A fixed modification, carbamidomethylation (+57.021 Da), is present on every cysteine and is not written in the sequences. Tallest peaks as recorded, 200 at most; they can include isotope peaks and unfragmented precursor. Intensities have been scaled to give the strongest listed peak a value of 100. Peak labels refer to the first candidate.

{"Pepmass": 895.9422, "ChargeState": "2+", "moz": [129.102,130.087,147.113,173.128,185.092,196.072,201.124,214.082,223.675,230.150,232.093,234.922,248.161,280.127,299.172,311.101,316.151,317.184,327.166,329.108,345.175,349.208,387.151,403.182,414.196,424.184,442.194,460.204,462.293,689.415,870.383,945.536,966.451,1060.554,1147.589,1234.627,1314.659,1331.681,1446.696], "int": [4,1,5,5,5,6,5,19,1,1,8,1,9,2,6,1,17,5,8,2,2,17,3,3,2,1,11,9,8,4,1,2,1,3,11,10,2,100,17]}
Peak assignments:
129.102 y1-H2O
130.087 y1-NH3
147.113 y1
173.128 int. SL-CO
185.092 int. PS
201.124 int. SL
214.082 b3-H2O
230.150 y2-H2O
232.093 b3
248.161 y2
316.151 int. SLD
317.184 a4
327.166 b4-H2O
345.175 b4
349.208 y3
387.151 int. DPSS
403.182 int. SSLD
442.194 b5-H2O
460.204 b5
462.293 y4
689.415 y6
945.536 y8
1060.554 y9
1147.589 y10
1234.627 y11
1314.659 y12-NH3
1331.681 y12
1446.696 y13
Possible peptides:
1. GSSLDPSSDQQNLLTTK (99%)
Formula: C73H123N21O31
Calculated mass: 1789.8694 Da
Explained intensity: 92%
Bonds covered: 12 of 16
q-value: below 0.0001
Source protein: Anhydromevalonate phosphate decarboxylase (NVIE_013060, A0A060HPR1)
Precursor neutral mass: 1789.870 Da

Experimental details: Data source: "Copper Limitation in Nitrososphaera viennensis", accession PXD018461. Material from Nitrososphaera viennensis EN76 was analysed. Proteolytic enzyme: trypsin. The mass spectrometer was Q Exactive Plus. Peaks come from MaxQuant's processed lists, in which most multiply charged fragments are given as 1+.